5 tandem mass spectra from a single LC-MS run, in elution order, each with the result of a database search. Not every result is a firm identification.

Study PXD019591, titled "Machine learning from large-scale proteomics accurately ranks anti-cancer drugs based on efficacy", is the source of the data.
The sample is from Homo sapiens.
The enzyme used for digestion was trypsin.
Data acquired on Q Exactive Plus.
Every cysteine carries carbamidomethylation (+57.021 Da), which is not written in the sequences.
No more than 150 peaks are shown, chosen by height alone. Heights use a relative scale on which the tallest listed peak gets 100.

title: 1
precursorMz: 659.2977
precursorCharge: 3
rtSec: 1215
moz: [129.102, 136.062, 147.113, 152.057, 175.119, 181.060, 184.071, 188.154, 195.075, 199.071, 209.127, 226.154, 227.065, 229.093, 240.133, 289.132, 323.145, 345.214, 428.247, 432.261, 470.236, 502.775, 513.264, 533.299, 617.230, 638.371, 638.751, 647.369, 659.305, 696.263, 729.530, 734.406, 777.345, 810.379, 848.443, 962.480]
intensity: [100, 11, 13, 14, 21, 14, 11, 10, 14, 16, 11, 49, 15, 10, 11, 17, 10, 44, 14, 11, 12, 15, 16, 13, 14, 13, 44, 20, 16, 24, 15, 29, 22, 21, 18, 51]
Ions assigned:
129.102  y1-H2O
147.113  y1
289.132  b2
345.214  y3
647.369  y6
734.406  y7
848.443  y8
962.480  y9
Sequences that fit:
#1 KCS(+79.97)PSSSSINNSSSKPTK (confidence 0.55)
#2 KCSPS(+79.97)SSSINNSSSKPTK (confidence 0.10)
#3 KCSPSSS(+79.97)SINNSSSKPTK (confidence 0.10)
#4 KCSPSS(+79.97)SSINNSSSKPTK (confidence 0.10)
#5 something else (confidence 0.15)
The site of the modification is ambiguous.
Protein: Ataxin-7 (ATXN7, O15265) | Residues: 838-855

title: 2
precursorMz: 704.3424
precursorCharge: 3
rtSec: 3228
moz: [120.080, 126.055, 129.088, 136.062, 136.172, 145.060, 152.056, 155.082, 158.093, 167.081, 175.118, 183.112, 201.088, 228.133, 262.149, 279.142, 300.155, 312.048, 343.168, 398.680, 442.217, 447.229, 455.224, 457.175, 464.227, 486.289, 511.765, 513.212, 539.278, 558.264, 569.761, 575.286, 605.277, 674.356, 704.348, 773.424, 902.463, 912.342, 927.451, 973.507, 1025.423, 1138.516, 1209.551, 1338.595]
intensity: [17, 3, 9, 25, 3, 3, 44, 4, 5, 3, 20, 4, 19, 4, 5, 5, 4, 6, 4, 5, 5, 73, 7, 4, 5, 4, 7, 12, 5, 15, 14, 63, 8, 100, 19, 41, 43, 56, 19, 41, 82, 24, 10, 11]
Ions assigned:
158.093  y1-NH3
175.118  y1
201.088  AE internal
228.133  VQ internal
262.149  y2
279.142  y5-H2O++
300.155  AEV internal
343.168  b6-H3PO4++
447.229  y4
464.227  b8-H3PO4++
513.212  b8++
558.264  y5-NH3
569.761  b9++
575.286  y5
605.277  b10++
674.356  y6
773.424  y7
902.463  y8
912.342  b7
927.451  b8-H3PO4
973.507  y9
1025.423  b8
1138.516  b9
1209.551  b10
1338.595  b11
Sequences that fit:
#1 TRTS(+79.97)QEELLAEVVQGQSR (confidence 0.55)
#2 TRT(+79.97)SQEELLAEVVQGQSR (confidence 0.25)
#3 T(+79.97)RTSQEELLAEVVQGQSR (confidence 0.20)
The site of the modification is ambiguous.
Protein: Zinc finger CCCH domain-containing protein 14 (ZC3H14, Q6PJT7) | Residues: 387-404

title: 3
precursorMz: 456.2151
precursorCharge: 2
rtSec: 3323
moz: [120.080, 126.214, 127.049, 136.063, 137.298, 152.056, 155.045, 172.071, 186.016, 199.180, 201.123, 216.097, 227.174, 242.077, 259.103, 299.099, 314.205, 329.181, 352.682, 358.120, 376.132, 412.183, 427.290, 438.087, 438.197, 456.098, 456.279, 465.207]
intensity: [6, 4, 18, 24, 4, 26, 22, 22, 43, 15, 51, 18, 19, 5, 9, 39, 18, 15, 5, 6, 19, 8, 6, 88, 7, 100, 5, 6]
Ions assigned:
155.045  b2-NH3
172.071  b2
186.016  y1
199.180  LL-CO internal
201.123  y2-H3PO4
216.097  SQ internal
227.174  LL internal
242.077  b3-NH3
259.103  b3
299.099  y2
314.205  y3-H3PO4
329.181  SQL internal
412.183  y3
427.290  y4-H3PO4
Sequences that fit:
#1 GNSQLLLS(+79.97) (confidence 0.99)
Protein: 28S rRNA (cytosine(4447)-C(5))-methyltransferase (NOP2, P46087) | Residues: 805-812

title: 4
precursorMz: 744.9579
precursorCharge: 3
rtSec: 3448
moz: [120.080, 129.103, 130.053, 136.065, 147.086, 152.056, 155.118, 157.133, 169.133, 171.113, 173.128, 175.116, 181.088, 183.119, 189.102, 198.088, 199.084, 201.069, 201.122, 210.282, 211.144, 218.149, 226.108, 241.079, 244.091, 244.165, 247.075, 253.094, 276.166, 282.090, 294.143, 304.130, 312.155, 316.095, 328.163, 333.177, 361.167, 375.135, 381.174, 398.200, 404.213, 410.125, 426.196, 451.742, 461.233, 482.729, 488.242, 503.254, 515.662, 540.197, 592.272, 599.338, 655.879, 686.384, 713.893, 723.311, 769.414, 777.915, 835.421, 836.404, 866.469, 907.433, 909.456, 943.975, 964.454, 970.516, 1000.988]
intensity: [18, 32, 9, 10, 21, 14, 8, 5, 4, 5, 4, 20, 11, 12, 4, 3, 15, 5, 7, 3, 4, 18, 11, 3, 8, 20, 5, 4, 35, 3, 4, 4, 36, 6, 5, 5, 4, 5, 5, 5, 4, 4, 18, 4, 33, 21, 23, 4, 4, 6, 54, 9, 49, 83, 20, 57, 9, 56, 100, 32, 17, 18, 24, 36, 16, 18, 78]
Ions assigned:
129.103  y1-H2O
201.122  y2-NH3
218.149  y2
333.177  y3
404.213  y4
461.233  y5
592.272  y6
723.311  y7
836.404  y8
907.433  y9
Sequences that fit:
#1 KSSLDS(+79.97)NSS(+79.97)EMAIMMGADAK (confidence 0.20)
#2 KS(+79.97)SLDSNSS(+79.97)EMAIMMGADAK (confidence 0.10)
#3 KSSLDSNS(+79.97)S(+79.97)EMAIMMGADAK (confidence 0.10)
#4 KSS(+79.97)LDSNSS(+79.97)EMAIMMGADAK (confidence 0.10)
#5 something else (confidence 0.50)
The site of the modification is ambiguous.

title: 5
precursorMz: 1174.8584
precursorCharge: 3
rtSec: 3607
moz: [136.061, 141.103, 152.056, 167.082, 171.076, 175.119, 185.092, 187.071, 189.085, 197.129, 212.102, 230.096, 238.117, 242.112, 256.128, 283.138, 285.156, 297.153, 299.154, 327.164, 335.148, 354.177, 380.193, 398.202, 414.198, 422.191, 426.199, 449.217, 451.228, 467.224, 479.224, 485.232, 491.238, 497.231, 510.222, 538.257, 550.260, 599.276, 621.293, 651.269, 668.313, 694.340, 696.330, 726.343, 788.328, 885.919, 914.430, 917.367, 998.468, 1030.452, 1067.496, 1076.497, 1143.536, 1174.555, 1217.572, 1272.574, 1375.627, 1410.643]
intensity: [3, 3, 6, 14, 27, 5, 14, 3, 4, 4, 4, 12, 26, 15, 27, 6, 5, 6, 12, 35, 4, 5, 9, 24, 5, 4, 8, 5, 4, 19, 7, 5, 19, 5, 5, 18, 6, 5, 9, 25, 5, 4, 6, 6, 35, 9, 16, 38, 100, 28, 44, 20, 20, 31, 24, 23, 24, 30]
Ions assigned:
167.082  PS-H2O internal
171.076  b2-H2O
175.119  y1
185.092  PS internal
189.085  b2
238.117  APS-H2O internal
242.112  b3-H2O
256.128  APS internal
283.138  PAGG internal
327.164  APSA internal
335.148  y2
380.193  LEH internal
398.202  PSAAA internal
426.199  b5-H2O
485.232  PSAAAS internal
491.238  y4
497.231  b6-H2O
651.269  y5
726.343  b9-H2O
788.328  y6
885.919  y16++
914.430  y17++
917.367  y7
998.468  y19++
1030.452  y8
1076.497  y21-H3PO4++
1143.536  y9
1272.574  y10
Sequences that fit:
#1 STAPSAAASASASAAASS(+79.97)PAGGGAEALELLEHCGVCR (confidence 0.70)
#2 STAPSAAASASASAAAS(+79.97)SPAGGGAEALELLEHCGVCR (confidence 0.15)
#3 something else (confidence 0.15)
The site of the modification is ambiguous.